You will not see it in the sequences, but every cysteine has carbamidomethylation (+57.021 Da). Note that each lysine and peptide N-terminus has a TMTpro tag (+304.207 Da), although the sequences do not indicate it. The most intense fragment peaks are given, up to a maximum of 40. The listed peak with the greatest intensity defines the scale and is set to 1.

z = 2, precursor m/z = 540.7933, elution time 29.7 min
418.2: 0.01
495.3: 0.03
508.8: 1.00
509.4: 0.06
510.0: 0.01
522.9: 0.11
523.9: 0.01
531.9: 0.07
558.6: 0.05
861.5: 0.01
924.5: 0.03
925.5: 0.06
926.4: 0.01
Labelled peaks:
531.9  precursor-H2O 2+
Leading candidate: TAM[+15.9949]GPGAR (0.60)
Measured neutral mass: 1079.572 Da

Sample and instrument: The origin of the sample is Streptomyces formicae. Sample details: material: whole-cell biomass; medium: SFM agar; time: 5 days growth. The enzyme used for digestion was trypsin. Spectra were acquired by CID fragmentation; the instrument was Orbitrap Eclipse. Expect fragment mass errors of up to 0.5 m/z.